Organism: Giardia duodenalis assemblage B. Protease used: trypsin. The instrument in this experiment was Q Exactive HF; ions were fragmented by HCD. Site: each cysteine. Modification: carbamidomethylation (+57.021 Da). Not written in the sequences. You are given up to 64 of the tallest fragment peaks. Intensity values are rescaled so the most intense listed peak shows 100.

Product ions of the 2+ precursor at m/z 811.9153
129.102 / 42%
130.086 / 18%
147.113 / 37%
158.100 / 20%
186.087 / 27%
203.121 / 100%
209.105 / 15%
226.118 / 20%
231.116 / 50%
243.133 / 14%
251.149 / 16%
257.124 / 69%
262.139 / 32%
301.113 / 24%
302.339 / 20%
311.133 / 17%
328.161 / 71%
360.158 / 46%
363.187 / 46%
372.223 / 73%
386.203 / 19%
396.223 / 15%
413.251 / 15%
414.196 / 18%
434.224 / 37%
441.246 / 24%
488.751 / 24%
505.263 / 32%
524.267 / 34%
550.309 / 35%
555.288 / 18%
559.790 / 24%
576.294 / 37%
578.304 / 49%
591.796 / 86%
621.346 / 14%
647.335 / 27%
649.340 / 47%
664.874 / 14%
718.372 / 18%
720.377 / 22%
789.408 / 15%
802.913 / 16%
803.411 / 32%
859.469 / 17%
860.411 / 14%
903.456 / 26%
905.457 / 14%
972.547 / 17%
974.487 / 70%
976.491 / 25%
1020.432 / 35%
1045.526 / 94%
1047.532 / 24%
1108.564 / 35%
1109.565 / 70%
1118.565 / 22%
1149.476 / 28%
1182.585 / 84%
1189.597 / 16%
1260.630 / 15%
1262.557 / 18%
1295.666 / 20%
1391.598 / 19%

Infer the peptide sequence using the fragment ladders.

The precursor, m/z 811.9153 with charge state 2+, has neutral mass 1621.816 Da.

y series read C-terminus first; origin at water plus a proton (19.018):
y1 147.113: +128.095 = K
y2 262.139: +115.026 = D
y3 363.187: +101.048 = T
y4 434.224: +71.037 = A
y5 505.263: +71.039 = A
y6 576.294: +71.031 = A
y7 647.335: +71.041 = A
y8 718.372: +71.037 = A
y9 789.408: +71.036 = A
y10 903.456: +114.048 = N
y11 974.487: +71.031 = A
y12 1045.526: +71.039 = A
y13 1182.585: +137.059 = H
y14 1295.666: +113.081 = L/I
The gap from the last y ion to the whole peptide (MH+) is 327.16, which corresponds to residues not identified by this step

Series: b; read from: N-terminus; start: a proton (1.007):
b2 186.087: +185.080 = perhaps A + N, or G + Q (order unknown)
b3 257.124: +71.037 = A
b4 328.161: +71.037 = A
b5 441.246: +113.085 = L/I
b6 578.304: +137.058 = H
b7 649.340: +71.036 = A
b8 720.377: +71.037 = A
b10 905.457: +185.080 = perhaps A + N, or G + Q (order unknown)
b11 976.491: +71.034 = A
b12 1047.532: +71.041 = A
b13 1118.565: +71.033 = A
b14 1189.597: +71.032 = A
b15 1260.630: +71.033 = A
End of the b ladder to MH+ - H2O: 344.18 = residues not identified by this step

Sequence with mass gaps: [185.080]AALHAANAAAAAATDK. L is written for L/I.

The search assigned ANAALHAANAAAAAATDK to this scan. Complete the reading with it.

185.080 Da is AN, whose residues add up to 185.080.
Its calculated mass is 1621.817 Da, and the precursor gives 1621.816.

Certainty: confident, 99%
Marked peaks:
ion	m/z
y(1)	147.113
y(2)	262.139
y(3)	363.187
y(4)	434.224
y(5)	505.263
y(6)	576.294
y(7)	647.335
y(8)	718.372
y(9)	789.408
y(10)	903.456
y(11)	974.487
y(12)	1045.526
y(13)	1182.585
y(13)(2+)	591.796
y(14)	1295.666
b(2)	186.087
b(3)	257.124
b(4)	328.161
b(5)	441.246
b(6)	578.304
b(7)	649.340
b(8)	720.377
b(10)	905.457
b(11)	976.491
b(11)(2+)	488.751
b(12)	1047.532
b(12)(2+)	524.267
b(13)	1118.565
b(13)(2+)	559.790
b(14)	1189.597
b(15)	1260.630
y(1)-H2O	129.102
y(1)-NH3	130.086
y(9)-H2O(2+)	386.203
b(4)-NH3	311.133
a(5)	413.251
a(6)	550.309
a(7)	621.346
precursor-H2O(2+)	802.913
int(HA)	209.105
int(LH)	251.149